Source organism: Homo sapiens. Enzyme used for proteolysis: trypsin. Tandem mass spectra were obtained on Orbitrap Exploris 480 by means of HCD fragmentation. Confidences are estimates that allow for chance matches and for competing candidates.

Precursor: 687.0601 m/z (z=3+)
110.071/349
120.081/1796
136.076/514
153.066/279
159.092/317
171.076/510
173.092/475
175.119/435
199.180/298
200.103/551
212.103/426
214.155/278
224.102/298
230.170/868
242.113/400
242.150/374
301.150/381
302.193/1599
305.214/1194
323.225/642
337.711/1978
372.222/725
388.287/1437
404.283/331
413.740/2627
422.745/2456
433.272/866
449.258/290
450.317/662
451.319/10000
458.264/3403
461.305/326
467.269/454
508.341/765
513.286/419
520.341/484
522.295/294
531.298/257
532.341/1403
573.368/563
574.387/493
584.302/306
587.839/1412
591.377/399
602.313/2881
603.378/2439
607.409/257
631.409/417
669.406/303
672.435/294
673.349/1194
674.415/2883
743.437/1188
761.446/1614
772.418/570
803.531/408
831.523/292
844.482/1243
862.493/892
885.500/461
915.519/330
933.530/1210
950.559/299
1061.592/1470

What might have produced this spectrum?
[TMTpro]-QVAASTAQLLVAC[Trioxidation]K[TMTpro]
Estimated probability: 90%

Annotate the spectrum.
[(451.319, "y1"), (674.415, "b4"), (602.313, "y2"), (603.378, "b3"), (761.446, "b5"), (1061.592, "b8"), (532.341, "b2"), (844.482, "b6-H2O"), (933.530, "b7"), (305.214, "intact tag"), (673.349, "y3"), (743.437, "b5-H2O"), (862.493, "b6"), (433.272, "b1"), (772.418, "y4"), (200.103, "int(AQ)"), (173.092, "int(TA)"), (885.500, "y5"), (301.150, "int(TAQ)"), (242.150, "int(QL)"), (915.519, "b7-H2O"), (584.302, "y2-H2O"), (214.155, "int(QL-CO)")]